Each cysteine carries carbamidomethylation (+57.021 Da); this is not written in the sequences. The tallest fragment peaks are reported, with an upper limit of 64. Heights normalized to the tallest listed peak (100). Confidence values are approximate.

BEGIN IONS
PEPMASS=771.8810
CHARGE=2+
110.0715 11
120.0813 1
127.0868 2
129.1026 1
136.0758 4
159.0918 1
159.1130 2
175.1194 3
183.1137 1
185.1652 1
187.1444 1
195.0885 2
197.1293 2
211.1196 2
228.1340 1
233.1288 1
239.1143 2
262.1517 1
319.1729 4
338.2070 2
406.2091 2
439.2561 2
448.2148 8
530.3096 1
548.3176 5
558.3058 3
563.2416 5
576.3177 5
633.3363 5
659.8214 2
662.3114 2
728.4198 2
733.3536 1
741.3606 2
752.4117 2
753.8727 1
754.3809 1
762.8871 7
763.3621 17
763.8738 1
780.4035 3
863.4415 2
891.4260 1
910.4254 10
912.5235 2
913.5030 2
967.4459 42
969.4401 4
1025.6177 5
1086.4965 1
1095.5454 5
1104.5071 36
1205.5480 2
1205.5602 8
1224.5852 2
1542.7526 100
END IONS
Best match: [-17.0265]-QLLTHGFTVDESGR
Posterior probability: 0.99
Modifications: cyclisation to pyroglutamate on the N-terminus
Error: +0.0 ppm
Explained intensity: 85%
From protein: Isoleucine--tRNA ligase (ileS, Q9HVM4)
Position in protein: 594-607
Taxon: Pseudomonas aeruginosa
Observed mass: 1541.747 Da
Residues the ladder does not order: Q1-L2, S12-G13
Fragment matches: {"175.1194": "y1", "319.1729": "y3", "448.2148": "y4", "563.2416": "y5", "662.3114": "y6", "763.3621": "y7", "910.4254": "y8", "967.4459": "y9", "1104.5071": "y10", "1205.5602": "y11", "659.8214": "y12 2+", "338.2070": "b3", "439.2561": "b4", "576.3177": "b5", "633.3363": "b6", "780.4035": "b7", "1095.5454": "b10", "1224.5852": "b11", "1086.4965": "y10-H2O", "558.3058": "b5-H2O", "863.4415": "b8-H2O", "197.1293": "a2", "548.3176": "a5", "752.4117": "a7", "1542.7526": "p", "195.0885": "HG internal", "211.1196": "TH-CO internal", "239.1143": "TH internal", "110.0715": "imm(H)", "120.0813": "imm(F)"}

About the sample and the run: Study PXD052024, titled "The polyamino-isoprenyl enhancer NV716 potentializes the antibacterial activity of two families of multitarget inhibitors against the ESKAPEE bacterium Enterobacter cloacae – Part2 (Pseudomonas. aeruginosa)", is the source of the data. The sample under study is from Pseudomonas aeruginosa BWHPSA046. Digestion was done with trypsin. The peptides were measured on Q Exactive Plus. Charge deconvolution was applied to those fragments whose charge was readable.